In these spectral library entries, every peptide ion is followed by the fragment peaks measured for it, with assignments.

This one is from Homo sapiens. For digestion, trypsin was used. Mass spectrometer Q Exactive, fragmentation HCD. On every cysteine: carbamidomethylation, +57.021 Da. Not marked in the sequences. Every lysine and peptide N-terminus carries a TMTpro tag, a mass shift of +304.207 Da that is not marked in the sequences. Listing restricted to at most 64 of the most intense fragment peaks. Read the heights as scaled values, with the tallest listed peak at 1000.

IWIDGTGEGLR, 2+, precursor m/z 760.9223
<peaks>
- 689.357		1000 (y7)
- 1365.722		343
- 418.298		307 (b1)
- 175.119		252 (y1)
- 1363.711		251
- 345.224		235 (y3)
- 1103.549		188 (y10)
- 390.303		185 (a1)
- 305.214		165 (tag ion)
- 1360.703		135
- 1359.702		133
- 604.378		105 (b2)
- 230.170		100
- 110.072		83
- 832.489		77 (b4)
- 1348.700		76
- 804.384		72 (y8)
- 159.092		69 (immonium W)
- 158.093		65 (y1-NH3)
- 917.469		64 (y9)
- 328.197		57 (y3-NH3)
- 451.320		52
- 671.348		51 (y7-H2O)
- 672.329		49 (y7-NH3)
- 112.087		48 (immonium R-NH3)
- 717.464		45 (b3)
- 1362.711		44
- 787.355		42 (y8-NH3)
- 1291.675		41
- 1347.707		39
- 1342.683		36
- 116.071		35
- 689.873		35
- 255.109		35
- 531.289		35 (y5)
- 143.118		34 (int(GL-CO))
- 272.175		34
- 1346.692		32
- 1345.686		32
- 136.076		30
- 404.282		30
- 514.262		29 (y5-NH3)
- 645.328		28
- 647.404		28
- 433.274		27
- 187.071		27 (int(GE))
- 171.113		25 (int(GL))
- 120.081		25
- 161.811		25
- 1331.680		24
- 889.511		23 (b5)
- 520.305		22
- 233.180		22
- 1233.636		22 (b9)
- 1216.629		22
- 271.176		22 (y2-NH3)
- 244.093		21 (int(GEG))
- 576.383		21 (a2)
- 329.181		20
- 159.076		19 (int(GT))
- 1321.688		19
- 632.336		19 (y6)
- 570.332		18
- 1336.698		18
</peaks>
ID confidence: 99%